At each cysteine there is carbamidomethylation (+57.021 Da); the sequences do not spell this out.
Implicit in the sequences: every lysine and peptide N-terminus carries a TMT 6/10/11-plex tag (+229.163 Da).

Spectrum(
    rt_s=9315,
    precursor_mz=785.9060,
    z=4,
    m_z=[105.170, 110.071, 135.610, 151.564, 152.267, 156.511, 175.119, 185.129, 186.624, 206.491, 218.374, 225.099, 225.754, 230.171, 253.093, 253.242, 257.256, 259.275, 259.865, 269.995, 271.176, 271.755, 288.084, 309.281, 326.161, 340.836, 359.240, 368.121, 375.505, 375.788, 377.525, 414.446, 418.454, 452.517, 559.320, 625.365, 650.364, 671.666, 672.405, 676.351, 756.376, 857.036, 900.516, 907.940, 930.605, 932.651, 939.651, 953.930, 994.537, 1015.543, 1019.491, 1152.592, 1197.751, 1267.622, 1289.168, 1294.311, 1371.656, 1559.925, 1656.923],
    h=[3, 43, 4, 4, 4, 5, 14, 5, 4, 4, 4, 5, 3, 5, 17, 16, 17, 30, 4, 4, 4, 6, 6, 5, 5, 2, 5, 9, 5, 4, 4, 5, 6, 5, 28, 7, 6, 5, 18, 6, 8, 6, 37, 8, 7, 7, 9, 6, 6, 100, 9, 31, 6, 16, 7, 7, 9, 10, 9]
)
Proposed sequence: KVVITDEGDDDDLDHDDLLAEAIR (strong, 90%)
Modified residues: only the fixed ones; Matched intensity: 54%; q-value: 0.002; Protein: Erythrocyte membrane protein band 4.1 (MGAL_10B088101, A0A8B6FT17); Measured neutral mass: 3139.595 Da; Order not shown by the fragments: K1-L13, D17-L18, A20-E21, A22-I23
Matched peaks:
imm H 110.07
y1 175.12
internal LA 185.13
internal DH-CO 225.10
whole tag 230.17
internal DH 253.09
y2-NH3 271.18
internal GDD 288.08
y3 359.24
internal DHD 368.12
y5 559.32
y6 672.41
y8 900.52
y9 1015.54
y10 1152.59
y11 1267.62

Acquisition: The sample comes from Mytilus galloprovincialis. The sample: run type: fraction series; material: gills; mixed conditions: control, solvent control (acetone) and TDCPP 10 µg/L at 7 and 28 days; extract: high pH reversed-phase peptide fraction; fraction: fraction 2. The protease here was trypsin. Mass spectrometer: LTQ Orbitrap Elite.